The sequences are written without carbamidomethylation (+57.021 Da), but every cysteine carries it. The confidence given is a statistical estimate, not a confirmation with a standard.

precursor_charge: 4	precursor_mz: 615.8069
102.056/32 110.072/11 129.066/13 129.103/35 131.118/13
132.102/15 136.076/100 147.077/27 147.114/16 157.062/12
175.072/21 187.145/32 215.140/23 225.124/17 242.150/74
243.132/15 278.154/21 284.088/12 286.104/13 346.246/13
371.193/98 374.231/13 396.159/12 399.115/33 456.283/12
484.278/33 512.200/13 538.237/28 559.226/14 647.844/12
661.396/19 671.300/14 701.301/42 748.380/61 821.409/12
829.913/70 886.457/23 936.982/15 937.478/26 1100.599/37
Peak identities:
136.076	immonium Y
829.913	y15^2
748.380	y14^2
1100.599	y10
129.103	y1-18
102.056	immonium E
187.145	internal LT-28
147.077	a2
937.478	y17^2 13C
886.457	y16^2
215.140	internal LT
175.072	b2
661.396	y6
147.114	y1
936.982	y17^2
671.300	b7-18
346.246	y3
286.104	b3-18
647.844	y12^2
157.062	b2-18
110.072	immonium H
Match: SSENGLTLYSNGHPNEVSLDKAK (90%)
Modifications: none; Precursor error: +2.3 ppm; Bonds covered: 10 of 22; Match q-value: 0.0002; Order not shown by the fragments: E3-L6, S10-N11, G12-H13, P14-V17, S18-D20, K21-A22

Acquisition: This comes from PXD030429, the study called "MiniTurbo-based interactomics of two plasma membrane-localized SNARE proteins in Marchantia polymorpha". The sample originates from Marchantia polymorpha. Protease used: trypsin. The instrument in this experiment was Q Exactive; ions were fragmented by HCD.